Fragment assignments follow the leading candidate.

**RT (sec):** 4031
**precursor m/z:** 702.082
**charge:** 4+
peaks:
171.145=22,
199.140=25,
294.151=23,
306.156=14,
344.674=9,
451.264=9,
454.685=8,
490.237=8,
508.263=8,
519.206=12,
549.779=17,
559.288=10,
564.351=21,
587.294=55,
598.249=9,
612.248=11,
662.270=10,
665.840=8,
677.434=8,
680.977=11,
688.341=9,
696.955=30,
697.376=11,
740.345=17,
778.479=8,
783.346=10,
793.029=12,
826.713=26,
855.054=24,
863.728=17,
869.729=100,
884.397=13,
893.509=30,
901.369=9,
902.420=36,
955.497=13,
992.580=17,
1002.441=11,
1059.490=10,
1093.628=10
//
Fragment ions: [(490.24, "y4"), (587.29, "y5"), (294.15, "y5 2+"), (688.34, "y6"), (344.67, "y6 2+"), (793.03, "y21 3+"), (826.71, "y22 3+"), (869.73, "y23 3+"), (199.14, "b2"), (1059.49, "b19 2+")]
First choice: VVETFIDRDLGDAVYSEGLTPMSPR, carrying a calcium ion in place of two protons (+37.947 Da) at an undetermined site [40%]
Observed mass: 2804.299 Da

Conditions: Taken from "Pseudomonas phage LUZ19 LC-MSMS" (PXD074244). The analysed material came from Pseudomonas phage LUZ19. Enzyme: trypsin. The experiment used impact II as its mass spectrometer.